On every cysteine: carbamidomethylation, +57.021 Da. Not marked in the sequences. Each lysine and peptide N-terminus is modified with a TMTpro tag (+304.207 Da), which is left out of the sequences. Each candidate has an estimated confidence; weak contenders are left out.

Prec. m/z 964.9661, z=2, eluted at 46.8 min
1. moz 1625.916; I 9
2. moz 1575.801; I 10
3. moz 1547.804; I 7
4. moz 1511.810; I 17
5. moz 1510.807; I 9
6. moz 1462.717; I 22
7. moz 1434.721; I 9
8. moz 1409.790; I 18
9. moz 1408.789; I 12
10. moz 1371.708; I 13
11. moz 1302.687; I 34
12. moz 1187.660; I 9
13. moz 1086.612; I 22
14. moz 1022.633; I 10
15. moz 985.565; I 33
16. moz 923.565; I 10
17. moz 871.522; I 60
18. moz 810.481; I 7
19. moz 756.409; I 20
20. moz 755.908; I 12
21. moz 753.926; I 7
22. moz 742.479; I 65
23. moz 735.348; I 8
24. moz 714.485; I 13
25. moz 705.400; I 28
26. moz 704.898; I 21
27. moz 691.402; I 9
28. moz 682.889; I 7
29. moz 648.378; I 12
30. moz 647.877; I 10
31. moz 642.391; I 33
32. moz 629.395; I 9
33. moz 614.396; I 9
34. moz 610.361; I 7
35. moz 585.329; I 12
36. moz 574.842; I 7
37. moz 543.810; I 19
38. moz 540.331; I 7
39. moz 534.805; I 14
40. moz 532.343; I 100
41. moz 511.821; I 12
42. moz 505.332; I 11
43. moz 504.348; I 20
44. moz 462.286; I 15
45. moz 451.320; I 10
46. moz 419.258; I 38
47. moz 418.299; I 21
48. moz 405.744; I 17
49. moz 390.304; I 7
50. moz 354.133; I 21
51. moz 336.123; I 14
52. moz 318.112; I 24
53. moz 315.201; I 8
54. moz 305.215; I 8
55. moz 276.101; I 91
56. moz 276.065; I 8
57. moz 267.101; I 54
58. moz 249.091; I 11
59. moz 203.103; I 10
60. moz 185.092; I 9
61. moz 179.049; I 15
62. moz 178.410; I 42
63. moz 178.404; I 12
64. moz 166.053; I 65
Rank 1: NLPIENTTDCLSTM(+15.99)
Estimated probability: 99%
Runners-up: nothing close
Mass error: -0.8 ppm; Cleavages seen: 13 of 13; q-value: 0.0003; Taxon: Homo sapiens; Observed mass: 1927.918 Da; Order taken from the database: none
Assignments:
1. moz 1625.916; I 9; assignment ?
2. moz 1575.801; I 10; assignment b11
3. moz 1547.804; I 7; assignment a11
4. moz 1511.810; I 17; assignment ?
5. moz 1510.807; I 9; assignment ?
6. moz 1462.717; I 22; assignment b10
7. moz 1434.721; I 9; assignment a10
8. moz 1409.790; I 18; assignment ?
9. moz 1408.789; I 12; assignment ?
10. moz 1371.708; I 13; assignment ?
11. moz 1302.687; I 34; assignment b9
12. moz 1187.660; I 9; assignment b8
13. moz 1086.612; I 22; assignment b7
14. moz 1022.633; I 10; assignment ?
15. moz 985.565; I 33; assignment b6
16. moz 923.565; I 10; assignment ?
17. moz 871.522; I 60; assignment b5
18. moz 810.481; I 7; assignment ?
19. moz 756.409; I 20; assignment ?
20. moz 755.908; I 12; assignment ?
21. moz 753.926; I 7; assignment ?
22. moz 742.479; I 65; assignment b4
23. moz 735.348; I 8; assignment ?
24. moz 714.485; I 13; assignment a4
25. moz 705.400; I 28; assignment ?
26. moz 704.898; I 21; assignment ?
27. moz 691.402; I 9; assignment ?
28. moz 682.889; I 7; assignment ?
29. moz 648.378; I 12; assignment ?
30. moz 647.877; I 10; assignment ?
31. moz 642.391; I 33; assignment ?
32. moz 629.395; I 9; assignment b3
33. moz 614.396; I 9; assignment ?
34. moz 610.361; I 7; assignment ?
35. moz 585.329; I 12; assignment ?
36. moz 574.842; I 7; assignment ?
37. moz 543.810; I 19; assignment ?
38. moz 540.331; I 7; assignment ?
39. moz 534.805; I 14; assignment ?
40. moz 532.343; I 100; assignment b2
41. moz 511.821; I 12; assignment ?
42. moz 505.332; I 11; assignment ?
43. moz 504.348; I 20; assignment a2
44. moz 462.286; I 15; assignment ?
45. moz 451.320; I 10; assignment ?
46. moz 419.258; I 38; assignment b1
47. moz 418.299; I 21; assignment ?
48. moz 405.744; I 17; assignment ?
49. moz 390.304; I 7; assignment ?
50. moz 354.133; I 21; assignment y3
51. moz 336.123; I 14; assignment y3-H2O
52. moz 318.112; I 24; assignment ?
53. moz 315.201; I 8; assignment ?
54. moz 305.215; I 8; assignment cleaved tag
55. moz 276.101; I 91; assignment ?
56. moz 276.065; I 8; assignment internal-DC
57. moz 267.101; I 54; assignment y2
58. moz 249.091; I 11; assignment y2-H2O
59. moz 203.103; I 10; assignment y2-CH4SO
60. moz 185.092; I 9; assignment ?
61. moz 179.049; I 15; assignment ?
62. moz 178.410; I 42; assignment ?
63. moz 178.404; I 12; assignment ?
64. moz 166.053; I 65; assignment y1

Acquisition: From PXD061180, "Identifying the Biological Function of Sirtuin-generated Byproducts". Species: Homo sapiens. Experimental condition: strain: HCT116; material: cell lysate; extract: soluble fraction after 48-58 °C heat gradient; multiplexed treatments: water control, O-acetyl-ADP-ribose, ADP-ribose, nicotinamide, NAD, AMP (1 mM each). The peptides result from digestion with trypsin. Setup: Orbitrap Fusion Lumos, HCD.